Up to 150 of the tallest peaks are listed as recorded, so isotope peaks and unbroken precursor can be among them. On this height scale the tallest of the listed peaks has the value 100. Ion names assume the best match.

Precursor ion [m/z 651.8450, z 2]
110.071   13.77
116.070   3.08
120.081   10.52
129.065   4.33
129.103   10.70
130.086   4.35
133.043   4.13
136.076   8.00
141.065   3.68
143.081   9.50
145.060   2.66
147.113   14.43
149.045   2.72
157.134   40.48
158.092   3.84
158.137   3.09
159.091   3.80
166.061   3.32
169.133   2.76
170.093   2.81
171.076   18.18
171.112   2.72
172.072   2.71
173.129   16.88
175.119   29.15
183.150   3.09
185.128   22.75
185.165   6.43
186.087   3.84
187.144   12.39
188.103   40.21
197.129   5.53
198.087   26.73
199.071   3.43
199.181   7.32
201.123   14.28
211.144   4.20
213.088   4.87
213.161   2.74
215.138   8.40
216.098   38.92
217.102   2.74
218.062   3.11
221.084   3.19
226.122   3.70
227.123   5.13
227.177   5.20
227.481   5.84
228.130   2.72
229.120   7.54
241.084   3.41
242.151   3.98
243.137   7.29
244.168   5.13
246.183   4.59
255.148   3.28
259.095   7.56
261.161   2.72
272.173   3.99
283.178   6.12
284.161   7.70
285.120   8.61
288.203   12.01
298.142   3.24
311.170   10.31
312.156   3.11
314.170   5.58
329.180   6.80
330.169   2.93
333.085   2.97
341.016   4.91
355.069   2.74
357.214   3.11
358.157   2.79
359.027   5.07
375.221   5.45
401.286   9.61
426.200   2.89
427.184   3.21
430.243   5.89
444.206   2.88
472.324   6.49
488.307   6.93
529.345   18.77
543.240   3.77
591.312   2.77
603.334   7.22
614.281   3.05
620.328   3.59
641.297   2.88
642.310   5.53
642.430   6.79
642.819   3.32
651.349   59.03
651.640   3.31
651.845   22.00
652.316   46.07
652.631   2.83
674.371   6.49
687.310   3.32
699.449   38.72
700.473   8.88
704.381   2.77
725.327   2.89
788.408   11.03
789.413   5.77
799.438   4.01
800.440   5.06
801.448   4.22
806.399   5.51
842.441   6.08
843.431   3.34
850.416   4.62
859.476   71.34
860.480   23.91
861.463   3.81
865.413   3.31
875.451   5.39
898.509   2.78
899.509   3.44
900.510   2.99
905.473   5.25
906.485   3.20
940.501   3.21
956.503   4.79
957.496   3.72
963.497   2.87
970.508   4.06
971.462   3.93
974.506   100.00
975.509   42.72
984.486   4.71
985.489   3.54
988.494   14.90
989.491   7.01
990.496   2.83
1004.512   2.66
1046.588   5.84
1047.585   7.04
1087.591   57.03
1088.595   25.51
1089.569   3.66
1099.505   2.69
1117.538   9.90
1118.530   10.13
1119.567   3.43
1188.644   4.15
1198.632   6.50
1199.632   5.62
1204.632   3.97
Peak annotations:
mz,ion
133.043,immonium C(cam)
158.092,y1-NH3
171.112,internal GL
175.119,y1
187.144,internal TL-CO
188.103,a2
197.129,internal TL-H2O
198.087,b2-H2O
199.071,b2-NH3
199.181,internal IL-CO
215.138,internal TL
216.098,b2
217.102,b2 M+1
227.177,internal IL
242.151,internal LQ
288.203,y2
311.170,b3-H2O
312.156,b3-NH3
329.180,b3
333.085,internal DC[+57.0215]G
401.286,y3
426.200,b4-H2O
427.184,b4-NH3
430.243,y7++
444.206,b4
529.345,y4
642.430,y5
651.845,p++
699.449,y6
859.476,y7
860.480,y7 M+1
956.503,y8-H2O
974.506,y8
975.509,y8 M+1
1087.591,y9
1088.595,y9 M+1
1188.644,y10
Top candidate: NTLDC[+57.0215]GLQILR
Estimated confidence: firm
Not ruled out: nothing close
Modified residues: carbamidomethylation on C5 | Molecular formula: C54H95N17O18S | Calculated monoisotopic mass: 1301.6762 Da | Precursor mass error: -0.6 ppm | Intensity explained: 47% | Source protein: Tricarboxylate transport protein, mitochondrial (SLC25A1, P79110) | Taxon: Bos taurus | Order taken from the database: none

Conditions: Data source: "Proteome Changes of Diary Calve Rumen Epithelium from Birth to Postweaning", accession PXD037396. Sample origin: Bos taurus. Conditions of this sample: strain: Holstein; material: rumen epithelium. enzyme=trypsin. Measured on Q Exactive HF (HCD).